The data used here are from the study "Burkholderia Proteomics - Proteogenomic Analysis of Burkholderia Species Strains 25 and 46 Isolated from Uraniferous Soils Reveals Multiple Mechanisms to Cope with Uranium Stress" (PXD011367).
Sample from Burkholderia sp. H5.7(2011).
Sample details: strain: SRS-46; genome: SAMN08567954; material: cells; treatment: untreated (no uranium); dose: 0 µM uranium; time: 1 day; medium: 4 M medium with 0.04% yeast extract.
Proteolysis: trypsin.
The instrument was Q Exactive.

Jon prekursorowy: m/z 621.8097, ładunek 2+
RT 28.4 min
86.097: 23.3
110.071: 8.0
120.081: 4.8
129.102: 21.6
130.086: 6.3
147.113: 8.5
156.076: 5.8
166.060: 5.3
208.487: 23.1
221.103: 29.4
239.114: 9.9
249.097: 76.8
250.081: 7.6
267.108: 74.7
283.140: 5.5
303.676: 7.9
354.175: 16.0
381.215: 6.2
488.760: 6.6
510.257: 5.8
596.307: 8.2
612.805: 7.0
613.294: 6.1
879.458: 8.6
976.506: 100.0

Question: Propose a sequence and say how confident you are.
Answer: EHPNAAIEFSK
Confidence: 99%

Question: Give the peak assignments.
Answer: {"y(9)": 976.506, "b(2)-H2O": 249.097, "b(2)": 267.108, "L/I immonium": 86.097, "y(1)-H2O": 129.102, "int PNAA": 354.175, "a(2)": 239.114, "y(8)": 879.458, "y(1)": 147.113, "int PNAAIE": 596.307, "H immonium": 110.071, "parent-H2O++": 612.805, "y(9)++": 488.760, "y(1)-NH3": 130.086, "y(3)": 381.215, "parent-NH3++": 613.294, "y(4)": 510.257, "int PNA": 283.140, "F immonium": 120.081}